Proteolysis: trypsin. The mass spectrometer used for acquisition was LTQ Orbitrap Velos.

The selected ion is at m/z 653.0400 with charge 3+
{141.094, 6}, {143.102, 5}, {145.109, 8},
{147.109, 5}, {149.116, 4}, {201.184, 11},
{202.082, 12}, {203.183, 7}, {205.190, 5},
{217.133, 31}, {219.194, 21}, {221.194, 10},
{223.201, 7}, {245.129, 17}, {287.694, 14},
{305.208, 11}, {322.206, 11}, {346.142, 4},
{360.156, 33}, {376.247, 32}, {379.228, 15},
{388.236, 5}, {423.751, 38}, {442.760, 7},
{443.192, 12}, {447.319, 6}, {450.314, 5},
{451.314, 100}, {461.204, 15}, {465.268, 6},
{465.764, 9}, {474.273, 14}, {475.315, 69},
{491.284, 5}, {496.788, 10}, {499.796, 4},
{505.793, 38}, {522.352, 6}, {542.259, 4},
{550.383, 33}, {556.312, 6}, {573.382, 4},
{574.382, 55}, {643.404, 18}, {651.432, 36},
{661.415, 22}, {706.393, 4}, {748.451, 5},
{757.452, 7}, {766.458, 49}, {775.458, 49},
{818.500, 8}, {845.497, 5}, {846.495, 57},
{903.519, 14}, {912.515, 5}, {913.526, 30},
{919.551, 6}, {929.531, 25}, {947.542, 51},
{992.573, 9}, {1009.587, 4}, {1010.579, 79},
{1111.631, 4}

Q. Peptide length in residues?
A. The peptide is 13 residues long.

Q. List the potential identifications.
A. [+304.2054]-AVVSNATPFDTVK[+304.2054]
P(correct): 99%

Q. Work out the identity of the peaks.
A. 451.314 y1, 550.383 y2, 651.432 y3, 766.458 y4, 913.526 y5, 1010.579 y6, 505.793 y6^2, 1111.631 y7, 556.312 y7^2, 376.247 b1, 475.315 b2, 574.382 b3, 661.415 b4, 775.458 b5, 846.495 b6, 947.542 b7, 748.451 y4-H2O, 992.573 y6-H2O, 496.788 y6-H2O^2, 643.404 b4-H2O, 757.452 b5-H2O, 929.531 b7-H2O, 447.319 a2, 818.500 a6, 919.551 a7, 202.082 SN internal, 217.133 PF-CO internal, 245.129 PF internal, 360.156 PFD internal, 461.204 TPFD internal

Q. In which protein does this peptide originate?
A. Amine oxidase domain-containing protein (PTTT1_LOCUS4330, A0A8J9X0M0), residues 165 to 177.

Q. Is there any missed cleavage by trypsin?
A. Zero missed sites.